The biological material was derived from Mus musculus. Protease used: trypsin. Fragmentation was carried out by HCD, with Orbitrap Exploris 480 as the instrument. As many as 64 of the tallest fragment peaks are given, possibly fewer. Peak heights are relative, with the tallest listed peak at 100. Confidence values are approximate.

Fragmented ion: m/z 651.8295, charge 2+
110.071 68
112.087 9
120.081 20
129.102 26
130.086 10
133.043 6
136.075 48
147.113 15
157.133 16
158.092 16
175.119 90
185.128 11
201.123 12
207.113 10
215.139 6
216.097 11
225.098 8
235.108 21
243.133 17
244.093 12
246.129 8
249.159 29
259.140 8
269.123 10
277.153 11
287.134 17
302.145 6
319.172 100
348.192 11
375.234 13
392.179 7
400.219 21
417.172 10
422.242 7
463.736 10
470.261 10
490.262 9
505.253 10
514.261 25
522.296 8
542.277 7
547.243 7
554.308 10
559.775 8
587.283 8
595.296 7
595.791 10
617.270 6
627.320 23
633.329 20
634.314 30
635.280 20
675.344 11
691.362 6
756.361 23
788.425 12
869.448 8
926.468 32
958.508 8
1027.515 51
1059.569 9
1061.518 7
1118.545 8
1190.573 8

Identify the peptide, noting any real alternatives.
#1 LASNELKDEGAR | very likely

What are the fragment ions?
immonium R-17 at 112.087, a2 at 157.133, y1-17 at 158.092, y1 at 175.119, b2 at 185.128, y5 at 547.243, y10^2 at 559.775, y11^2 at 595.296, y6 at 675.344, y7 at 788.425, y10 at 1118.545

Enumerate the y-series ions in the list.
y1, y5, y6, y7, y10 and y11.

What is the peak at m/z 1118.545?
The ion y10 gives the peak at m/z 1118.545; it corresponds to the last 10 residues (SNELKDEGAR), charge 1+.

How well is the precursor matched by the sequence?
Using the theoretical m/z of 651.8360, one obtains an error of -10.0 ppm.